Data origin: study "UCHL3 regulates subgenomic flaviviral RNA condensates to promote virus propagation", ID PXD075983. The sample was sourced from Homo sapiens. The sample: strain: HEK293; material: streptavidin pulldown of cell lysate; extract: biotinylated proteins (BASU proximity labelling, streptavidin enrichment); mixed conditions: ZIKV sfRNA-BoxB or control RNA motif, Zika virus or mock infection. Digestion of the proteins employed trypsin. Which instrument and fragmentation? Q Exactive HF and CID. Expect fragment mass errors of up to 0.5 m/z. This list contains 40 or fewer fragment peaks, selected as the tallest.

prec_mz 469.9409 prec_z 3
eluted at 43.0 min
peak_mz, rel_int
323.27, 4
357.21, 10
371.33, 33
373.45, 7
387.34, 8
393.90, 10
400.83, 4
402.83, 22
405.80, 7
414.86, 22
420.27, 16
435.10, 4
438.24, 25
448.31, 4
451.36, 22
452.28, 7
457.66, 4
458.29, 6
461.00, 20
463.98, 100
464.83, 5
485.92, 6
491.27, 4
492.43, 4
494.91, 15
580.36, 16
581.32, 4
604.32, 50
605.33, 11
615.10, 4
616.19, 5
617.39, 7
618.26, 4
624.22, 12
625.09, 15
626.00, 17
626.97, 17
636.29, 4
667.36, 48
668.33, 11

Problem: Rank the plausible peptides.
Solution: (+304.21)-DALHSEK(+304.21) (0.99)

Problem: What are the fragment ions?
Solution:
* 371.33 = b_4^2
* 393.90 = y_4-H2O^2
* 402.83 = y_4^2
* 414.86 = b_5^2
* 420.27 = b_1
* 451.36 = y_1
* 452.28 = y_1 M+1
* 463.98 = parent-H2O^3
* 491.27 = b_2
* 494.91 = y_6^2
* 580.36 = y_2
* 581.32 = y_2 M+1
* 604.32 = b_3
* 605.33 = b_3 M+1
* 667.36 = y_3
* 668.33 = y_3 M+1

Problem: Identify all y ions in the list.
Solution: y1, y2, y3, y4 and y6.

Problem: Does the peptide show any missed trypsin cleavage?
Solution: None.